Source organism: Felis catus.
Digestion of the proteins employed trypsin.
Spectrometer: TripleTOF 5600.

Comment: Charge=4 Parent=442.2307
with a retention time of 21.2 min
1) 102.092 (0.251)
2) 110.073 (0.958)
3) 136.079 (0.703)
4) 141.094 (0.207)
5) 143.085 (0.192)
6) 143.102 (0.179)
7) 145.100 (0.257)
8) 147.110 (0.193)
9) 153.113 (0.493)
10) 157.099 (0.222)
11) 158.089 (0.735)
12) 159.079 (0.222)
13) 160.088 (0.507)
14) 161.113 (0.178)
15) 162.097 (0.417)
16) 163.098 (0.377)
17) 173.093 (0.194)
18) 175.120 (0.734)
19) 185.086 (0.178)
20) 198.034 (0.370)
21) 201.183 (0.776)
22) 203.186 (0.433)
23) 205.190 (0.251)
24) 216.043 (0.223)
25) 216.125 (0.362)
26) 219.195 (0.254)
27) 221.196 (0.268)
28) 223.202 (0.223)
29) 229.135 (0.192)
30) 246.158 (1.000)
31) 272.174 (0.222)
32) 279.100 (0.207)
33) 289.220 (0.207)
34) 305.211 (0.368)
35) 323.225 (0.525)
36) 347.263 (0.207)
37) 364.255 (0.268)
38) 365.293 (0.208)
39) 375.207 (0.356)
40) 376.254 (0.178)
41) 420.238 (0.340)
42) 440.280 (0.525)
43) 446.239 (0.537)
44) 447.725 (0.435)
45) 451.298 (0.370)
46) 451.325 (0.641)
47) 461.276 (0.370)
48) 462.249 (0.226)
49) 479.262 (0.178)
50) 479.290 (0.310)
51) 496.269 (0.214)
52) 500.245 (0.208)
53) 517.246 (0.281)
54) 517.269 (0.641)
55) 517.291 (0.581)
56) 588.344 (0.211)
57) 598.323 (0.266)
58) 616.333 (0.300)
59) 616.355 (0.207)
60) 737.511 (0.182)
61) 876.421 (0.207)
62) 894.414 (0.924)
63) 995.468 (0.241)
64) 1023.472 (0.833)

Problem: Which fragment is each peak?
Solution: y(1) +R 175.120 | y(2) +A 246.158 | y(3) +E 375.207 | y(4) +A 446.239 | y(5) +A 517.269 | b(3) +(+304.21)-SSH 616.333 | b(5) +YD 894.414 | b(5)^2 447.725 | b(6) +E 1023.472 | y(2)-17 229.135 | y(5)-17 500.245 | b(2)-18 461.276 | b(3)-18 598.323 | b(5)-18 876.421 | a(1) 364.255 | a(3) 588.344 | Imm-H 110.073 | Imm-Y 136.079

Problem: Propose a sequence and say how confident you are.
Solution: (+304.21)-SSHYDELLAAEAR (high)

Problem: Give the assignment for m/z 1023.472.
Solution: You are looking at b(6) at m/z 1023.472, which corresponds to the first 6 residues (SSHYDE), charge 1+.